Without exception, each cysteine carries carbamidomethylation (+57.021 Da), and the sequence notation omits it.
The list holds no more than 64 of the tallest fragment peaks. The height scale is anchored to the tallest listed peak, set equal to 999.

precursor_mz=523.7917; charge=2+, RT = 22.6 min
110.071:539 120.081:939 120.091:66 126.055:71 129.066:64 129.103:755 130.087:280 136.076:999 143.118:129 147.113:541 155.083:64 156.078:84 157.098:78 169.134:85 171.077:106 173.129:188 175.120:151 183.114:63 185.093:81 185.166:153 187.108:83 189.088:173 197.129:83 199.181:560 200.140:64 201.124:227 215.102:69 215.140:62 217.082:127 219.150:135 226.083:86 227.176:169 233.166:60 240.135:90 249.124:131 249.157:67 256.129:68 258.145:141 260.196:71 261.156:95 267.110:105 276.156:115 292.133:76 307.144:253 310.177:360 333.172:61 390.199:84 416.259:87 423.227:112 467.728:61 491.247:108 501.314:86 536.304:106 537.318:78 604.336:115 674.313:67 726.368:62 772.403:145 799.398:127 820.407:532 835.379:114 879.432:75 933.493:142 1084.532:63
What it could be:
* ILSELTNEK (very strong, 99%)
PTMs: none | Chemical formula: C45H79N11O17 | Calculated mass: 1045.5655 Da | Precursor error: +3.2 ppm | Backbone bonds with an ion: 7 of 8 | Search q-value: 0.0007 | Observed mass: 1045.569 Da
Ions assigned:
- 129.10: y1-H2O
- 130.09: y1-NH3
- 147.11: y1
- 199.18: a2
- 227.18: b2
- 258.15: y2-H2O
- 276.16: y2
- 390.20: y3
- 491.25: y4
- 604.34: y5
- 820.41: y7
- 933.49: y8

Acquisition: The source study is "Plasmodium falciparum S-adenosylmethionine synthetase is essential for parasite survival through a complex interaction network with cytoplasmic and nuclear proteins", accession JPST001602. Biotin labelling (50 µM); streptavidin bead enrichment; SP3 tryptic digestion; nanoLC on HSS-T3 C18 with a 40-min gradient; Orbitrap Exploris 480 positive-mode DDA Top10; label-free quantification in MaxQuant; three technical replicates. Sample details: organism: Plasmodium falciparum; strain: NF54; extract: streptavidin pull-down of biotinylated proteins; method: nanoLC-MS/MS Orbitrap Exploris 480 DDA positive mode. The enzyme used for digestion was trypsin. Method used for fragmentation: HCD.